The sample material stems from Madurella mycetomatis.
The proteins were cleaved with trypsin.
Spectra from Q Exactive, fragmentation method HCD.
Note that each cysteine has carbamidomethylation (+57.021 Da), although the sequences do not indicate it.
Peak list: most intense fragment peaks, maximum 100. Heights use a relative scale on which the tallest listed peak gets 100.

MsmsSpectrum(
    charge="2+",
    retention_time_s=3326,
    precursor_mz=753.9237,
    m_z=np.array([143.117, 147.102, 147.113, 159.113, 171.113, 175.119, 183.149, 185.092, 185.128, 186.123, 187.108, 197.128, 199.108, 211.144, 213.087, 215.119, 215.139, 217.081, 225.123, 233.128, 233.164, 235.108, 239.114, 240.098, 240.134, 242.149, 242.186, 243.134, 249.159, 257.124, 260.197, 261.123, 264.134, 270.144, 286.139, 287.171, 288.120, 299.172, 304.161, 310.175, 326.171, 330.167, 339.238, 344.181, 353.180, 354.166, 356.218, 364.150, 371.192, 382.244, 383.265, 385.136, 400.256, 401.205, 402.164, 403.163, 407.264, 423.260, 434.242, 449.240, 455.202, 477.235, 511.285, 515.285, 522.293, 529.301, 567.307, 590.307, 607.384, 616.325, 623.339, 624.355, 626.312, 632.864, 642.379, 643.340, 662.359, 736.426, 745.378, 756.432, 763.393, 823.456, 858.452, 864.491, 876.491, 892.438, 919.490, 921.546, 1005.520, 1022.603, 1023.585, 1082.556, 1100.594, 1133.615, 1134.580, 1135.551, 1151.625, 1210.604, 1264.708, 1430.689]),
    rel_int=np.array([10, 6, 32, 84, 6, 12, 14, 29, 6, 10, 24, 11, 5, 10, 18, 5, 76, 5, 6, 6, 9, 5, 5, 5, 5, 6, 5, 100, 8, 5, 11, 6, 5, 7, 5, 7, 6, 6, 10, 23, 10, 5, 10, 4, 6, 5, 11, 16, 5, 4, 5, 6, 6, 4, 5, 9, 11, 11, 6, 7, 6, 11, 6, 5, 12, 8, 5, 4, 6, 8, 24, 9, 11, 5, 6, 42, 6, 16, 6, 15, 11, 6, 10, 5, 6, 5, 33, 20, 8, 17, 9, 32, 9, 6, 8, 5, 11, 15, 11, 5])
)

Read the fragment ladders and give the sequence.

Neutral precursor mass: 1505.833 Da, from m/z 753.9237 at charge 2+.

y series | from C-terminus | start H2O + H+ (19.018):
y1 147.113: +128.095 = K
y2 260.197: +113.084 = L/I
y3 407.264: +147.067 = F
y4 522.293: +115.029 = D
y5 623.339: +101.046 = T
y6 736.426: +113.087 = L/I
y8 921.546: +185.120 = a gap that may be G + K (this step gives no order)
y9 1022.603: +101.057 = T
Difference between MH+ and the last y ion: 484.24 = a gap that this step does not resolve

b series | from N-terminus | start H+ (1.007):
b2 243.134: +242.127 = a gap that may be E + L/I, or K + N (this step gives no order)
b3 356.218: +113.084 = L/I
b 643.340: +287.122 = a gap that may be M + R, or T + W (this step gives no order)
b 1100.594: +457.254 = a gap that this step does not resolve
Gap from the last b ion to MH+ - H2O: 388.24 = a gap that this step does not resolve

b 356.218 plus y 1022.603 differs from the neutral mass plus two protons by 129.03 = E
b 643.340 plus y 921.546 differs from the neutral mass plus two protons by 57.04 = G
b 643.340 plus y 736.426 differs from the neutral mass plus two protons by 128.08 = K

That gives [242.127]LETGKLTDFLK; these steps do not settle the rest. Leu and Ile weigh the same, so both are written L.

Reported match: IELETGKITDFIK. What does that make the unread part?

242.127 Da is IE, whose residues add up to 242.127.
Whole peptide: calculated 1505.834 Da, measured 1505.833.

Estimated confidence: 0.99
Peak labels: y1 at 147.11; a2 at 215.14; b2-H2O at 225.12; y2-H2O at 242.19; b2 at 243.13; y2 at 260.20; int. TGK at 287.17; int. ETG at 288.12; int. LET-H2O at 326.17; int. ITD at 330.17; int. LET at 344.18; b3 at 356.22; int. TDF at 364.15; int. TGKI at 400.26; int. LETG at 401.21; y3 at 407.26; b8-NH3 2+ at 434.24; int. ITDF at 477.24; y4 at 522.29; y10-H2O 2+ at 567.31; y5 at 623.34; y11-NH3 2+ at 624.36; y11 2+ at 632.86; b6 at 643.34; y6 at 736.43; y8 at 921.55; y9 at 1022.60; b10-H2O at 1082.56; b10 at 1100.59; y10-H2O at 1133.62; y10 at 1151.63; y11 at 1264.71